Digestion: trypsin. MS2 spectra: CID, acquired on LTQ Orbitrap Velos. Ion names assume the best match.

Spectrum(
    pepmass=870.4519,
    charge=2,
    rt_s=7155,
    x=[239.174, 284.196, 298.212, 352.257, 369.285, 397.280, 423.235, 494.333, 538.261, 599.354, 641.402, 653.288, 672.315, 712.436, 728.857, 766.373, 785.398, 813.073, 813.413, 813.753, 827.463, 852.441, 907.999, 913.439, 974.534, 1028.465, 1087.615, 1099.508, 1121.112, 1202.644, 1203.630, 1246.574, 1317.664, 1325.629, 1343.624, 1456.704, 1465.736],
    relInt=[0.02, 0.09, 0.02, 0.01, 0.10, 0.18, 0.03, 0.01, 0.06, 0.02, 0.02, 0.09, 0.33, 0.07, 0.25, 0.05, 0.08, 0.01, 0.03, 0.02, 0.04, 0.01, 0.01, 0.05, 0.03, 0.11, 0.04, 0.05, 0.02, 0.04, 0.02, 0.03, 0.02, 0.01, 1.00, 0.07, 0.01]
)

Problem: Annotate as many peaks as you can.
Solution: 423.235 y3 | 538.261 y4 | 653.288 y5 | 766.373 y6 | 913.439 y7 | 1028.465 y8 | 1099.508 y9 | 1246.574 y10 | 1343.624 y11 | 672.315 y11^2+ | 1456.704 y12 | 728.857 y12^2+ | 785.398 y13^2+ | 284.196 b3 | 397.280 b4 | 494.333 b5 | 641.402 b6 | 712.436 b7 | 827.463 b8 | 974.534 b9 | 1087.615 b10 | 1202.644 b11 | 1317.664 b12 | 369.285 a4 | 298.212 int AIL

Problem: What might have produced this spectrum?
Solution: VAILPFADFIN(+0.98)DFTR
Estimated confidence: almost certain

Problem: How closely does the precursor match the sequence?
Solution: The computed m/z is 870.4538; the error is therefore -2.2 ppm.

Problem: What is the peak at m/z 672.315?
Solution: m/z 672.315, ion y11^2+, the last 11 residues (PFADFINDFTR), charge 2+.

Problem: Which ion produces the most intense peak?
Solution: Identity of m/z 1343.624: y11 - the last 11 residues (PFADFINDFTR), charge 1+.